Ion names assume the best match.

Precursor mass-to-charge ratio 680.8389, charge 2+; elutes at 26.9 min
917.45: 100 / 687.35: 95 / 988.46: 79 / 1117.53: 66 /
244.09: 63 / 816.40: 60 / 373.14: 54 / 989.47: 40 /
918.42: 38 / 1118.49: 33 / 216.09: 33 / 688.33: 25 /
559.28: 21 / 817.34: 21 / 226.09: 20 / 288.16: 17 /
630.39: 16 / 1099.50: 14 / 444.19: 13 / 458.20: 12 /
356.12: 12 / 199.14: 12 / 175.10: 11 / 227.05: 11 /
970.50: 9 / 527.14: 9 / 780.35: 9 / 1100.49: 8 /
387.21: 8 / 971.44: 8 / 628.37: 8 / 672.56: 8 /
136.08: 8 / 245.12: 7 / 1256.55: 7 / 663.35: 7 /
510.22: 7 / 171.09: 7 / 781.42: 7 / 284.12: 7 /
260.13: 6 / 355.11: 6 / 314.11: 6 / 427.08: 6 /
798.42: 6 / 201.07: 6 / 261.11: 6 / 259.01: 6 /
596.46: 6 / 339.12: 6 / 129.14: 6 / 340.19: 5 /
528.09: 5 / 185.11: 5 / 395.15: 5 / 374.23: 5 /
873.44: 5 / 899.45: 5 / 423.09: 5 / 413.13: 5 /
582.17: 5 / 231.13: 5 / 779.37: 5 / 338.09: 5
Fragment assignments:
y1 +R 175.10
y2 +L 288.16
y3 +V 387.21
y4 +A 458.20
y5 +T 559.28
y6 +A 630.39
y7 +G 687.35
y8 +E 816.40
y9 +T 917.45
y10 +A 988.46
y11 +E 1117.53
b2 +NE 244.09
b3 +E 373.14
b4 +A 444.19
y8-H2O 798.42
y9-H2O 899.45
y10-H2O 970.50
y11-H2O 1099.50
b2-H2O 226.09
b3-H2O 355.11
b3-NH3 356.12
b4-NH3 427.08
b5-H2O 527.14
a2 216.09
b3 isotope 374.23
y7 isotope 688.33
y8 isotope 817.34
y9 isotope 918.42
y10 isotope 989.47
y11 isotope 1118.49
Interpretation: NEEATEGATAVLR
Est. probability: 0.99
Molecular formula: C55H93N17O23
Theoretical neutral mass: 1359.6630 Da
Precursor error: +0.2 ppm
Organism: Homo sapiens
Order not shown by the fragments: N1-E2

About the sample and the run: organism=Homo sapiens. Conditions of this sample: material: skeletal muscle biopsy; clinical group: healthy (no neuromuscular disorder); extract: whole tissue protein lysate, tryptic digest. Protease for the digest: trypsin. Acquisition details: instrument Orbitrap Fusion Lumos, fragmentation HCD. Fragment m/z values are accurate only to about 0.5.